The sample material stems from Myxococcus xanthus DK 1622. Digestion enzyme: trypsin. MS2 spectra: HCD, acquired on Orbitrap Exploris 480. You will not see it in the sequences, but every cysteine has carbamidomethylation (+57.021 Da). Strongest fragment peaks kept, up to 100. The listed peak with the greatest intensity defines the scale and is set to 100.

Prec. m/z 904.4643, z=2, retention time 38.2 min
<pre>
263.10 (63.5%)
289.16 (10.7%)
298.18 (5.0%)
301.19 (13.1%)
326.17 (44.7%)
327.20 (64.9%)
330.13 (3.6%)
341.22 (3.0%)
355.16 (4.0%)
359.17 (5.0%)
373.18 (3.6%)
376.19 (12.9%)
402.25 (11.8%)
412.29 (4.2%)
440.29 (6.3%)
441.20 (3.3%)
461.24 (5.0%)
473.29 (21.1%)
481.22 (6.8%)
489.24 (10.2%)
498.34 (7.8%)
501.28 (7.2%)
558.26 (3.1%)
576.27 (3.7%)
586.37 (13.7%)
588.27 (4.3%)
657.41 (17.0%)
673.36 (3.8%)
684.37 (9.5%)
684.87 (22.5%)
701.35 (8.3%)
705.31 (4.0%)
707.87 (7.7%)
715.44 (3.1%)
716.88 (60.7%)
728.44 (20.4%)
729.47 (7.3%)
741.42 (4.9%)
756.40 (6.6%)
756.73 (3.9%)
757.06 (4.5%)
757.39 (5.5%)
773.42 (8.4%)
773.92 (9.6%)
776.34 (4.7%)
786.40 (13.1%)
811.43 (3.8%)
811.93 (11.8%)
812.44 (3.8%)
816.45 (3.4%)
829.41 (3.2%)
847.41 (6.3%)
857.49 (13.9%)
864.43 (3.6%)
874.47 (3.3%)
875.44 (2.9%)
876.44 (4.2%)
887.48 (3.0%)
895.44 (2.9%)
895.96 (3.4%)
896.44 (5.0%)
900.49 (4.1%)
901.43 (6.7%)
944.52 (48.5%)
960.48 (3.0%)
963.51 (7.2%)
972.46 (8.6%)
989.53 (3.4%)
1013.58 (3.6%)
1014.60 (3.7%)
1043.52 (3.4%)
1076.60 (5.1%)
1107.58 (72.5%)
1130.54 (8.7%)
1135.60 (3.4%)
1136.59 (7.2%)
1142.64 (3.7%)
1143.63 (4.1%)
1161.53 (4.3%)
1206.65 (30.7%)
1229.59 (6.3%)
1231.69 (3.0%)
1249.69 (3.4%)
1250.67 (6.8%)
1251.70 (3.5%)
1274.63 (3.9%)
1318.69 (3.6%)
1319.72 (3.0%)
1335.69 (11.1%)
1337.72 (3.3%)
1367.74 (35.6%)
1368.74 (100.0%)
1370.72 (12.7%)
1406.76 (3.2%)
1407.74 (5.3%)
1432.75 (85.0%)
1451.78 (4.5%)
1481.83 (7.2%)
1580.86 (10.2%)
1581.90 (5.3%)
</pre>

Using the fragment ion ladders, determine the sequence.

The neutral mass calculated from the precursor m/z 904.4643 and charge 2+ is 1806.914 Da.

y ladder as read from the C-terminus, with water plus a proton (19.018) as the base:
y2 289.16: +270.14 = maybe N + R; order not shown
y3 402.25: +113.09 = L/I
y4 473.29: +71.04 = A
y5 586.37: +113.08 = L/I
y6 657.41: +71.04 = A
y7 728.44: +71.03 = A
y8 857.49: +129.05 = E
y9 944.52: +87.03 = S
y10 1107.58: +163.06 = Y
y11 1206.65: +99.07 = V
y12 1335.69: +129.04 = E
y13 1432.75: +97.06 = P
Spacing between the final y ion and MH+: 375.17 = a gap of unknown composition

b fragments, read from the N-terminus, starting with one proton (1.007):
b2 263.10: +262.09 = maybe D + F, or M + M; order not shown
b3 376.19: +113.09 = L/I
b(n) 701.35: +325.16 = a gap of unknown composition

Putting the steps together: [262.09 Da]LPEVYSEAALAL[270.14 Da]. This is not a full sequence. L stands for leucine or isoleucine, which have the same mass.

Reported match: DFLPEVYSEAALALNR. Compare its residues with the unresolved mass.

Gap 262.09 -> DF (262.095)
Gap 270.14 -> NR (270.144)
Total: 1806.915 Da calculated, 1806.914 Da from the precursor.

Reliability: near certain
Fragment ions: 263.10 b2; 289.16 y2; 326.17 PEV internal; 327.20 AALA internal; 376.19 b3; 402.25 y3; 473.29 y4; 489.24 PEVY internal; 576.27 PEVYS internal; 586.37 y5; 657.41 y6; 673.36 a6; 701.35 b6; 705.31 PEVYSE internal; 707.87 y13-H2O^2; 716.88 y13^2; 728.44 y7; 773.42 y14^2; 773.92 y14^2 isotope; 857.49 y8; 895.96 parent-NH3^2; 944.52 y9; 1107.58 y10; 1206.65 y11; 1335.69 y12; 1432.75 y13